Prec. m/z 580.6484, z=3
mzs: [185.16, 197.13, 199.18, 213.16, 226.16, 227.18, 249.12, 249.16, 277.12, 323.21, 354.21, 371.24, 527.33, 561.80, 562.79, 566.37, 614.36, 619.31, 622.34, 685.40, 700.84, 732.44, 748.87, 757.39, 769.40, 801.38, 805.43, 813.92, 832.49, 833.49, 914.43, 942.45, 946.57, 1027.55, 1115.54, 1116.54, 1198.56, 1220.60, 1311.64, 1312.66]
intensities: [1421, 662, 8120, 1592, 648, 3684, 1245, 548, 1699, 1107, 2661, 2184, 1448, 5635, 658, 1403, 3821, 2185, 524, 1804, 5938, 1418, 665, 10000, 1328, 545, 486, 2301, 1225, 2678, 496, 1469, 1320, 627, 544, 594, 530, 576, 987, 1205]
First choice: LLIYDTSNLASGVPVR, carrying a sodium ion in place of a proton (+21.982 Da) at an undetermined site
Confidence: 90%
Measured neutral mass: 1738.923 Da
Interpreted peaks: 371.24 (y3); 527.33 (y5); 614.36 (y6); 685.40 (y7); 619.31 (y12^2+); 700.84 (y13^2+); 757.39 (y14^2+); 813.92 (y15^2+); 227.18 (b2); 942.45 (b8); 354.21 (y3-NH3); 1220.60 (y12-NH3); 748.87 (y14-NH3^2+); 805.43 (y15-NH3^2+); 199.18 (a2); 197.13 (VP internal)

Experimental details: The peptides come from proteins digested with trypsin. The mass spectrometer used was Q Exactive, with HCD as the fragmentation method.